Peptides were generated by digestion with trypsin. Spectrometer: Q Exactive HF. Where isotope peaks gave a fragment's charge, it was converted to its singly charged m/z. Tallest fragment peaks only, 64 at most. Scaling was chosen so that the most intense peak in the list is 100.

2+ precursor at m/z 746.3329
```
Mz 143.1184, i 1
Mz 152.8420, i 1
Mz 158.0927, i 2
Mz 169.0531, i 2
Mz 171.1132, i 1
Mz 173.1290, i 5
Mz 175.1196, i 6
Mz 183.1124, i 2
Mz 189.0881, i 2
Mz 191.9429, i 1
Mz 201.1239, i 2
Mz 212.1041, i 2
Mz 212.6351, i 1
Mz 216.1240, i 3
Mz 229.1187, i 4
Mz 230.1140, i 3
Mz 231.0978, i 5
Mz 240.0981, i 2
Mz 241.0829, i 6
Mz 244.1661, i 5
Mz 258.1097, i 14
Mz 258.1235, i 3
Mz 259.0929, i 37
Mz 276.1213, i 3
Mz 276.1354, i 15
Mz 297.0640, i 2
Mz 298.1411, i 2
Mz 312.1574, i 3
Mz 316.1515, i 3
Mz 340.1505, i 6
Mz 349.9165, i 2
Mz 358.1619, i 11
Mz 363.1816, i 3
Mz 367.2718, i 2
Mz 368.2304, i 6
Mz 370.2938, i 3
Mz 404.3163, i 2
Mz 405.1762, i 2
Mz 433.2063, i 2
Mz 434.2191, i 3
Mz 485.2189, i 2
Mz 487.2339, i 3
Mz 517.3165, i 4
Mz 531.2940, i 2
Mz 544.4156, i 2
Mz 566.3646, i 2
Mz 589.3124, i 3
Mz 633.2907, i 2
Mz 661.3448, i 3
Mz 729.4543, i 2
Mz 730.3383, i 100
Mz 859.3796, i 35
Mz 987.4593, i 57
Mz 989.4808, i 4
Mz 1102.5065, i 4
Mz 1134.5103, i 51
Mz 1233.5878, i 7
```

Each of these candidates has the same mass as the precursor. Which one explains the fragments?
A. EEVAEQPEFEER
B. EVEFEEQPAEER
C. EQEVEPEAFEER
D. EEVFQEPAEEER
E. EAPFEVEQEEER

Option D.

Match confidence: 0.99
Fragment ions: 175.12 = y(1), 433.21 = y(3), 730.34 = y(6), 1134.51 = y(9), 1233.59 = y(10), 259.09 = b(2), 358.16 = b(3), 633.29 = b(5), 859.38 = b(7), 158.09 = y(1)-NH3, 485.22 = y(8)-H2O^2+, 241.08 = b(2)-H2O, 340.15 = b(3)-H2O, 231.10 = a(2), 201.12 = internal-EV-CO, 229.12 = internal-EV, 230.11 = internal-QE-CO, 240.10 = internal-QE-H2O, 258.11 = internal-QE, 276.14 = internal-FQ, 298.14 = internal-EPA, 405.18 = internal-FQE